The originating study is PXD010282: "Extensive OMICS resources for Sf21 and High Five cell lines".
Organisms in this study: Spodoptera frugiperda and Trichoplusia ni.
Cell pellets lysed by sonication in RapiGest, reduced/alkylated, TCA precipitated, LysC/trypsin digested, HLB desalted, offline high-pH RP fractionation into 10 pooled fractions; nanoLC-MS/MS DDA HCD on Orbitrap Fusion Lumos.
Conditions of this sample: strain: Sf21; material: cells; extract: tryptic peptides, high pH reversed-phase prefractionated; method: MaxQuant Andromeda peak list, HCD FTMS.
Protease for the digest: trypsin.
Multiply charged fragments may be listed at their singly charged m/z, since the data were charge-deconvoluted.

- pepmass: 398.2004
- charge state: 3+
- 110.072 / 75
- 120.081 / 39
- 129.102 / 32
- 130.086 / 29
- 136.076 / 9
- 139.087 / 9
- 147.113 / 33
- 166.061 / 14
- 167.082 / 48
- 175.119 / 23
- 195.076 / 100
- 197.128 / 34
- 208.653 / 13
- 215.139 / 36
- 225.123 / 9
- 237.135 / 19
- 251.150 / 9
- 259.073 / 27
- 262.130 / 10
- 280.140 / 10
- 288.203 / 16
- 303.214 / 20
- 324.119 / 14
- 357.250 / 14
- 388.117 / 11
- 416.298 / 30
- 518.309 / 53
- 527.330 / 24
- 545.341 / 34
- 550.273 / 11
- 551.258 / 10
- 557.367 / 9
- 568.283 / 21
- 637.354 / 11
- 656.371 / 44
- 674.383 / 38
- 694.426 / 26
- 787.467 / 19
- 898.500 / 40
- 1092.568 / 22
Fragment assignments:
ion	m/z
y5-H2O	656.371
y7-H2O	898.500
y5	674.383
y4	545.341
y1	147.113
y1-H2O	129.102
y3	416.298
y1-NH3	130.086
b2-H2O	259.073
y4-H2O	527.330
y2	303.214
y6	787.467
y3++	208.653
b3-H2O	388.117
Hits:
  EM(ox)ELEEIRK | probable, 90%
  EM(ox)ELEELRK | outside chance, 10%
The I/L forms fit the peaks equally well.
Chemical formula: C49H85N13O19S
Theoretical neutral mass: 1191.5805 Da
Cleavages seen: 6 of 8
Observed mass: 1191.579 Da
Specificity: one end was not made by the enzyme